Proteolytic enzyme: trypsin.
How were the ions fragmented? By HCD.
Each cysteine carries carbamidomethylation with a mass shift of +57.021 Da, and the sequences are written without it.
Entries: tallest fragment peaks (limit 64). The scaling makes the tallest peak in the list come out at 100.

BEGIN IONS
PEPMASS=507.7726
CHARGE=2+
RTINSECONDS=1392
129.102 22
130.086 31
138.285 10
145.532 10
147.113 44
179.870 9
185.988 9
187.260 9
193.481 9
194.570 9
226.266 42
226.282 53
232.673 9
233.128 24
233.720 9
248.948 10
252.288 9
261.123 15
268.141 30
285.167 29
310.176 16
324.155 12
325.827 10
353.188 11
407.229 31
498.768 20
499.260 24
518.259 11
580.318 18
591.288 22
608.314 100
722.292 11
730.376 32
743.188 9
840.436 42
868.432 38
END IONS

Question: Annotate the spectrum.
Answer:
b5: 608.314
y1: 147.113
a7: 840.436
b7: 868.432
y6: 730.376
y3: 407.229
y1-17: 130.086
b2-17: 268.141
b2: 285.167
prec-17^2: 499.260
internal PY-28: 233.128
y1-18: 129.102
b5-17: 591.288
prec-18^2: 498.768
a5: 580.318
y2: 310.176
internal PY: 261.123
internal PPE: 324.155
y4-18: 518.259
b6^2: 353.188

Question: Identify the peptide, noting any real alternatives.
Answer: QRPPEPYK
Certainty: 95%

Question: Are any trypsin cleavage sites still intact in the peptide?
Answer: No missed sites.